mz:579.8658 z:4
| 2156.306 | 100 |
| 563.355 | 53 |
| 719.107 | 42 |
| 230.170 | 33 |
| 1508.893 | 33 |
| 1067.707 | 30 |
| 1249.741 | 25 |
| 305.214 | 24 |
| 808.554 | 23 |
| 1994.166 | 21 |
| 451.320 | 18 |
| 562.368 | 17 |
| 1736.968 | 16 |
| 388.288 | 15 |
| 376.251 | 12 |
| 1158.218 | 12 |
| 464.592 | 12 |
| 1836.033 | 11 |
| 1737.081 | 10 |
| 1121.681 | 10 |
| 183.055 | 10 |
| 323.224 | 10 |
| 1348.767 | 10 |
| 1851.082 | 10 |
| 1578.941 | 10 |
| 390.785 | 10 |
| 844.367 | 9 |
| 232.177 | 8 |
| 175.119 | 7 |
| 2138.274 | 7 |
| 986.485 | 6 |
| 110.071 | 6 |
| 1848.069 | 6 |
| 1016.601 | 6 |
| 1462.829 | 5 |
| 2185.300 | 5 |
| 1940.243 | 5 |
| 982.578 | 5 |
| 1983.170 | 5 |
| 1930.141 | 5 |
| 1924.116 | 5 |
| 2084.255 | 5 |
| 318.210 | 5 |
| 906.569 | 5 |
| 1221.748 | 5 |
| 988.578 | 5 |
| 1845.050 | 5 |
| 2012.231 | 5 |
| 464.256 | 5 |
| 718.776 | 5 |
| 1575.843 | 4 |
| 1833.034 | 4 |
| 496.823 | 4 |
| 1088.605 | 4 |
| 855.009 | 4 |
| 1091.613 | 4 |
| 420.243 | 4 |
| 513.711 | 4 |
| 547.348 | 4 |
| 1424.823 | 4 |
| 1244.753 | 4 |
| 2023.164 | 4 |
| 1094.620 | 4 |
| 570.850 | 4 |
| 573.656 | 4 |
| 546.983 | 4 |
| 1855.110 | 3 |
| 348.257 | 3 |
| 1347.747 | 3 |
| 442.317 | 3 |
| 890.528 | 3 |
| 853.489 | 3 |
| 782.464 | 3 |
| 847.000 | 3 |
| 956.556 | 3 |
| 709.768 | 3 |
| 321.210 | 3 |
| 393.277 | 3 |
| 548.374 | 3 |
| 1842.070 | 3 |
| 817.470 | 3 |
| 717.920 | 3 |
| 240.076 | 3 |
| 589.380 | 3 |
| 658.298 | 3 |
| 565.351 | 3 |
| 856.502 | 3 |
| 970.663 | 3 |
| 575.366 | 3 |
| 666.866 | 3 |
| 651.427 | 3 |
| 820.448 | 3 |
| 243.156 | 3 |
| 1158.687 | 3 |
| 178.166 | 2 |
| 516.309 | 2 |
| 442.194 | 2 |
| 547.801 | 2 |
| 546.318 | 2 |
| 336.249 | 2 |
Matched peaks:
451.32 → y1
442.32 → y2^2+
970.66 → y3
1067.71 → y4
1508.89 → y8
376.25 → b1
808.55 → b2
496.82 → b4^2+
1121.68 → b5
1249.74 → b6
589.38 → y5-18^2+
348.26 → a1
1221.75 → a6
575.37 → precursor-18^4+
305.21 → intact tag
Leading candidate: (tmtpro)-AK(tmtpro)PSEQPSK(tmtpro)K(tmtpro)
Certainty: 0.99
Monoisotopic mass: 2315.4319 Da | Precursor mass error: +0.9 ppm | Backbone bonds with an ion: 8 of 9 | Source protein: WASH complex subunit 2 (Washc2, Q6PGL7)

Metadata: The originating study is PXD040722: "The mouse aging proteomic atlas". Organism: Mus musculus. Recorded for this sample: strain: C57BL/6J; genotype: wild type; mixed in run: ages 6, 15, 24 and 30 months. The sample was digested using trypsin. The experiment used Orbitrap Fusion Lumos as its mass spectrometer.